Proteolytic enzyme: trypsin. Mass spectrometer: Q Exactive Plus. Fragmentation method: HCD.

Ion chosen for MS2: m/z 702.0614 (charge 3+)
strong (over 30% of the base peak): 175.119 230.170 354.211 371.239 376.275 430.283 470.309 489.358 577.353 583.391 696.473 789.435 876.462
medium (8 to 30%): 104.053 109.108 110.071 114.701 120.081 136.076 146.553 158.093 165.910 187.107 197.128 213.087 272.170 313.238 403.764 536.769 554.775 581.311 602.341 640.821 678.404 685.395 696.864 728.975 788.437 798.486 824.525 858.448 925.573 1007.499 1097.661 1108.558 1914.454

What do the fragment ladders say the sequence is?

Since the precursor at m/z 702.0614 has charge 3+, its neutral mass is 2103.162 Da.

The y series is read from the C-terminus and starts from water plus a proton (19.018):
y1 175.119: +156.101 = R
y3 371.239: +196.120 = maybe P + V; order not shown
y4 470.309: +99.070 = V
y5 583.391: +113.082 = L/I
y6 696.473: +113.082 = L/I
y7 824.525: +128.052 = Q
y8 925.573: +101.048 = T
y10 1097.661: +172.088 = maybe A + T; order not shown
Gap from the last y ion to MH+: 1006.51 = an unassigned stretch

Take a proton (1.007) as the start and read the b series from the N-terminus:
b2 430.283: +429.276 = maybe L/I + S, or T + V, after taking off the terminal +229.16; order not shown
b3 577.353: +147.070 = F
b5 789.435: +212.082 = maybe D + P; order not shown
b6 876.462: +87.027 = S
b7 1007.499: +131.037 = M
b8 1108.558: +101.059 = T

Between the cleavages of b 1108.558 and y 925.573, by the precursor mass: 71.05 = A

Combined: [gap 429.276]F[gap 212.082]SMTATQLLV[gap 196.120]R. These steps give only the mass of each gap. Each L may be isoleucine.

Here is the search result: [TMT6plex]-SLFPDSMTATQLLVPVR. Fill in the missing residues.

- [TMT6plex]-SL: calculated 429.279, observed 429.276
- PD: calculated 212.080, observed 212.082
- PV: calculated 196.121, observed 196.120
The peptide's calculated mass is 2103.160 Da.

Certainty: confident
Matched peaks: 577.35 b3; 371.24 y3; 470.31 y4; 175.12 y1; 876.46 b6; 230.17 tag ion; 789.44 b5; 583.39 y5; 696.47 y6; 354.21 y3-NH3; 430.28 b2; 104.05 imm(M); 120.08 imm(F); 1007.50 b7; 213.09 internal PD; 1097.66 y10; 1108.56 b8; 858.45 b6-H2O; 824.53 y7; 925.57 y8; 158.09 y1-NH3; 197.13 internal VP